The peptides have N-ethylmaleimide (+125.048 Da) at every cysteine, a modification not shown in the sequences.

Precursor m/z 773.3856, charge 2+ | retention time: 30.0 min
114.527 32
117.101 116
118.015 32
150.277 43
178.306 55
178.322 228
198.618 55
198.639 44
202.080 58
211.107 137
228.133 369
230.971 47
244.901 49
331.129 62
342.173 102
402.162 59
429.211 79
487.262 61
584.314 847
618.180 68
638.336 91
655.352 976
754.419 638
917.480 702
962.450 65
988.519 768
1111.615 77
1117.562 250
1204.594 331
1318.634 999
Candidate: VQNSEAYVAPSPQR
Probability: 0.99
Modified residues: none | Precursor mass error: -1.1 ppm | Bond coverage: 9 of 13 | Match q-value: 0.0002 | Source protein: Proteophosphoglycan ppg4 (FGENESH: predicted gene_3.478, A0A0K3CG42) | Organism: Rhodotorula toruloides
Peak assignments:
y4	487.262
y5 +P	584.314
y6 +A	655.352
y7 +V	754.419
y8 +Y	917.480
y9 +A	988.519
y10 +E	1117.562
y11 +S	1204.594
y12 +N	1318.634
b2 +VQ	228.133
b3 +N	342.173
b4 +S	429.211
b9	962.450
b2-NH3	211.107
internal-NS	202.080
internal-NSEA	402.162

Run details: Organisms in this study: Yarrowia lipolytica and Rhodotorula toruloides. Experimental condition: strain: IFO0880; material: cells; method: label-free data-dependent acquisition, Orbitrap Fusion Lumos. Digestion: trypsin. Tandem mass spectra were obtained by HCD.